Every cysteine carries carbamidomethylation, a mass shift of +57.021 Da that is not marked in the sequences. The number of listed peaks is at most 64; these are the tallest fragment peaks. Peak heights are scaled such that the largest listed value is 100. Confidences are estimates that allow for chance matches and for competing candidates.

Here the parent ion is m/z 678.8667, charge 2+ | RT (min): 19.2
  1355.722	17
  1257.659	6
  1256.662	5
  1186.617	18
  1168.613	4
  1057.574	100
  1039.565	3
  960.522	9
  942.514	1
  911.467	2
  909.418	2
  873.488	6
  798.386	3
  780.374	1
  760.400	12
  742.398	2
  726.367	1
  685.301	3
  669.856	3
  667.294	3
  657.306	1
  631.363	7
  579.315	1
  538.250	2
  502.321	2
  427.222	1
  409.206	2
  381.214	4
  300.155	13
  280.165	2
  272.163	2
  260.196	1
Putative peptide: VAEPSLEEELLK
Probability: 99%
PTMs: none
Molecular formula: C60H101N13O22
Calculated mass: 1355.7184 Da
Backbone bonds with an ion: 9 of 11
Protein match: Protein GrpE (grpE, B2UL08)
Precursor neutral mass: 1355.719 Da
Stretches of unproven order: E9-L10, L11-K12
Peak labels: 260.196 -> y2+, 272.163 -> a3+, 300.155 -> b3+, 502.321 -> y4+, 579.315 -> b6-H2O+, 631.363 -> y5+, 669.856 -> precursor-H2O++, 685.301 -> int(PSLEEE), 726.367 -> b7+, 742.398 -> y6-H2O+, 760.400 -> y6+, 873.488 -> y7+, 942.514 -> y8-H2O+, 960.522 -> y8+, 1039.565 -> y9-H2O+, 1057.574 -> y9+, 1168.613 -> y10-H2O+, 1186.617 -> y10+, 1257.659 -> y11+

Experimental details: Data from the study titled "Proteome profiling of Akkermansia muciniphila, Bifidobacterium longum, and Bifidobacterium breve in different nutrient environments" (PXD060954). The biological material was derived from Akkermansia muciniphila ATCC BAA-835. Conditions of this sample: strain: ATCC BAA-835; treatment: monoculture; medium: BHI base medium; material: cell pellet; time: 24 h. The peptides result from digestion with trypsin. Spectrometer: timsTOF Pro.